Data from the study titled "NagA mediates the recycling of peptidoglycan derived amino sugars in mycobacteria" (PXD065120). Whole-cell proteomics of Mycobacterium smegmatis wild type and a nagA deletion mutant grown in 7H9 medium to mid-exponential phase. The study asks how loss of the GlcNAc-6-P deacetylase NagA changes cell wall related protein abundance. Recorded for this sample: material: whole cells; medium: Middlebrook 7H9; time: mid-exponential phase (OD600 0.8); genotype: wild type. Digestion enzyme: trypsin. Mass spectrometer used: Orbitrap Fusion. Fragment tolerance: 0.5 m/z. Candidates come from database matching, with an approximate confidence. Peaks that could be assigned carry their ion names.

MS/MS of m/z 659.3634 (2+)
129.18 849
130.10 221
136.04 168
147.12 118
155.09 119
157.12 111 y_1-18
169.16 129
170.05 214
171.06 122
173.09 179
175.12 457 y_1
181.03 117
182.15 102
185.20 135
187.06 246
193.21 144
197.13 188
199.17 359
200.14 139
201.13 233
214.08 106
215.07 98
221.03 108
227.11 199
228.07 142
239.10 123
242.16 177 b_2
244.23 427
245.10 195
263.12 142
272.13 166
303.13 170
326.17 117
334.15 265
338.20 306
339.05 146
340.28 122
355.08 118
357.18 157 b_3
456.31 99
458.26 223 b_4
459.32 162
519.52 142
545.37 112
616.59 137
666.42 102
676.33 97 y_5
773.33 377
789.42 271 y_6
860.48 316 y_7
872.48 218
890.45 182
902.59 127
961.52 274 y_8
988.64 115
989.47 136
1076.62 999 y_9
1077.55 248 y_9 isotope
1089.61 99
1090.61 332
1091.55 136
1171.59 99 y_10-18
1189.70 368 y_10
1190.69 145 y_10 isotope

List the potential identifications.
KIDTALQIMER
Confidence in the match: high, 99%

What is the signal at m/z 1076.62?
What appears at m/z 1076.62 is y_9, namely the last 9 residues (DTALQIMER), charge 1+.

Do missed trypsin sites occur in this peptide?
Uncut after K1; total 1.

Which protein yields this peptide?
Phosphate acetyltransferase (pta, I7FWZ7), residues 335 to 345.